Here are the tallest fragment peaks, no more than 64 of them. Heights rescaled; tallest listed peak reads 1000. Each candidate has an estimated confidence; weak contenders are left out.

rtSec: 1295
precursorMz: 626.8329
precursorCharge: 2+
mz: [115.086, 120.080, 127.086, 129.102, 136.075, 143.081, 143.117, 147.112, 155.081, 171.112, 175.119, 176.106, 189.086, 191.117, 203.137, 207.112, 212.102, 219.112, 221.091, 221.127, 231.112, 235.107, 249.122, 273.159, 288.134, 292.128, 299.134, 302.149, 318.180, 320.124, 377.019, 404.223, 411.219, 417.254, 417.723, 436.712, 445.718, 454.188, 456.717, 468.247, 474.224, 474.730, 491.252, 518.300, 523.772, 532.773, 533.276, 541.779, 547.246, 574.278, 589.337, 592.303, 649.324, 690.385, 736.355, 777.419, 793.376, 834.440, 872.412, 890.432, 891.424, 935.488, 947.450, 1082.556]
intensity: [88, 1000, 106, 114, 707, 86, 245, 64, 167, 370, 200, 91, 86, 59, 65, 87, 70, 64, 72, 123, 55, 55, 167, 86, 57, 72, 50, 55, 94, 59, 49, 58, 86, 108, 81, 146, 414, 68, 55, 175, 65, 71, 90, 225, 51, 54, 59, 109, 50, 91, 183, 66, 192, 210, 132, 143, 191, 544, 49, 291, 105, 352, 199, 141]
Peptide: VAFTGSTATGK[Carbamidomethyl]R (moderate)
Fragment matches: Imm-F 120.080 | a2 143.117 | b2 171.112 | y1 175.119 | int. ST 189.086 | int. AF-CO 191.117 | int. AF 219.112 | int. FT-CO 221.127 | int. FT-H2O 231.112 | int. FT 249.122 | b3 318.180 | y3 417.254 | y8^2 417.723 | y9^2 468.247 | y4 518.300 | y10-H2O^2 532.773 | y10-H2O^2 M+1 533.276 | y10^2 541.779 | y5 589.337 | y6 690.385 | y7 777.419 | y8 834.440 | y9 935.488 | y10 1082.556

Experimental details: Source organism: Saccharomycopsis capsularis. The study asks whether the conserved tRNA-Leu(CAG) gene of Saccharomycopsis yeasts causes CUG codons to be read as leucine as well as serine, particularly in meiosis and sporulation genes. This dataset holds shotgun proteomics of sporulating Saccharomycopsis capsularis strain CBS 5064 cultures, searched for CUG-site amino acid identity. Experimental condition: strain: CBS 5064; material: cells; treatment: sporulation conditions; medium: YM agar; time: 24 days at 25 °C. Digestion protease: trypsin. Note that the data were acquired on Q Exactive with HCD fragmentation.